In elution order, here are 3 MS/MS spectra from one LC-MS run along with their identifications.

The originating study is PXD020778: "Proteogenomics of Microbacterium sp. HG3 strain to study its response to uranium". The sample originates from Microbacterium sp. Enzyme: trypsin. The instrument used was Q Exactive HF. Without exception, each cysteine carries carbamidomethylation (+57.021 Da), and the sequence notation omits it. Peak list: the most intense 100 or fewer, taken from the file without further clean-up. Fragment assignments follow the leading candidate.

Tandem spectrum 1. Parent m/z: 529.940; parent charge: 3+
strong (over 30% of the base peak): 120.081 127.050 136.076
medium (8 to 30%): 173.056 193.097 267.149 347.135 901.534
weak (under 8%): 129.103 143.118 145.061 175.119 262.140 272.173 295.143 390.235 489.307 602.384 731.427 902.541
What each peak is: 262.140: y2 +DK, 390.235: y3 +K, 489.307: y4 +V, 602.384: y5 +L, 731.427: y6 +E, 901.534: y8 +GI, 173.056: b2 +GD, 129.103: y1-H2O, 145.061: a2, 267.149: int FF-CO, 295.143: int FF, 120.081: imm F, 136.076: imm Y, 902.541: y8 13C
Top hit: GDGYFFGIELVKDK (prob. 0.99)
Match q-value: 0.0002
Neutral mass: 1586.798 Da

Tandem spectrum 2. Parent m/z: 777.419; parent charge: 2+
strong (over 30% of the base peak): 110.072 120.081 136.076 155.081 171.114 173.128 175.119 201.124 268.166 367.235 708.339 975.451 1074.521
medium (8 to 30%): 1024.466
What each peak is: 975.451: y9, 1074.521: y10 +V, 155.081: b2 +PG, 268.166: b3 +I, 367.235: b4 +V, 171.114: int GI
Top hit: PGIVIVGVQWGDEGK (prob. 0.90)
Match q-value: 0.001
Neutral mass: 1552.823 Da

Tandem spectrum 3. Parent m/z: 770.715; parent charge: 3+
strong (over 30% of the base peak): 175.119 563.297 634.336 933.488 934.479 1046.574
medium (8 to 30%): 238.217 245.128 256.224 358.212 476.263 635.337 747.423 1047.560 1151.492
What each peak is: 175.119: y1 +R, 476.263: y4 +AMV, 563.297: y5 +S, 634.336: y6 +A, 747.423: y7 +L, 933.488: y9 +GE, 1046.574: y10 +I, 1151.492: b10, 245.128: int PF, 358.212: int PFL, 635.337: y6 13C
Top hit: IDETFGEDPFLIGELASAMVR (prob. 0.90)
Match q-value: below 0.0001
Neutral mass: 2309.123 Da